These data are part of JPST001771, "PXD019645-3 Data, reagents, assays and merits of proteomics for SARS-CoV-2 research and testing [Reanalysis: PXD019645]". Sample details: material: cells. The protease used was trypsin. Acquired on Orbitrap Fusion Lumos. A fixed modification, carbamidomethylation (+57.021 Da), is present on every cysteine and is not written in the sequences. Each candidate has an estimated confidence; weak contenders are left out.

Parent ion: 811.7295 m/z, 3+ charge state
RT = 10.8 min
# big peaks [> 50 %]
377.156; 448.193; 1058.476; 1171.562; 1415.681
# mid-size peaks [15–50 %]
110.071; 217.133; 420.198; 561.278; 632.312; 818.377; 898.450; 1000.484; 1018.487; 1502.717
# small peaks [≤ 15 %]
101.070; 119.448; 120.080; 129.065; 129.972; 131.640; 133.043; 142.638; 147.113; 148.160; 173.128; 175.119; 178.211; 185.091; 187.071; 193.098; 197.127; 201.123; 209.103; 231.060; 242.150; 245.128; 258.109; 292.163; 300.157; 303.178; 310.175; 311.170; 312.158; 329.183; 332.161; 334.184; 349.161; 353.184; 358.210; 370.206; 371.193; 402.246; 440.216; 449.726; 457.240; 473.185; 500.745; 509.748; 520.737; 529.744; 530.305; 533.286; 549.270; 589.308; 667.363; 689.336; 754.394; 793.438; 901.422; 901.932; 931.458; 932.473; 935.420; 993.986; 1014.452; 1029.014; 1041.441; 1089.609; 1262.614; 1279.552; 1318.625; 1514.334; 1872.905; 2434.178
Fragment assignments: 101.07: imm Q, 110.07: imm H, 120.08: imm F, 129.07: int. AG, 133.04: imm C(cam), 173.13: int. IS-CO, 175.12: y1, 185.09: int. SP, 187.07: int. GE, 201.12: int. IS, 209.10: int. HA, 217.13: int. PF-CO, 242.15: int. LAG, 245.13: int. PF, 258.11: int. AGE, 300.16: int. GEI, 303.18: y2, 332.16: int. SPF, 334.18: y5 2+, 349.16: a3, 358.21: int. PFL, 371.19: int. LAGE, 377.16: b3, 402.25: y3, 420.20: a4, 448.19: b4, 449.73: y8 2+, 500.75: b10-H2O 2+, 509.75: b10 2+, 520.74: y9-H2O 2+, 529.74: y9 2+, 530.31: y4, 549.27: b11-H2O 2+, 561.28: b5, 632.31: b6, 667.36: y5, 689.34: b7, 754.39: y6, 818.38: b8, 898.45: y8, 931.46: b9, 1000.48: b10-H2O, 1018.49: b10, 1029.01: y19 2+, 1041.44: y9-NH3, 1058.48: y9, 1171.56: y10, 1262.61: b12, 1318.63: y11, 1415.68: y12, 1502.72: y13, 1872.91: y17
Interpretation: (pyro)-QQHALAGEISPFLCSGSHQVQR
Assignment confidence: confident
Mods: cyclisation to pyroglutamate on the N-terminus
Chemical formula: C104H161N33O33S
Theoretical neutral mass: 2432.1655 Da
Precursor mass error: +0.5 ppm
Share of listed intensity explained: 88%
Cleavages seen: 18 of 21
Neutral mass: 2432.167 Da
Order taken from the database: Q1-H3, S15-G16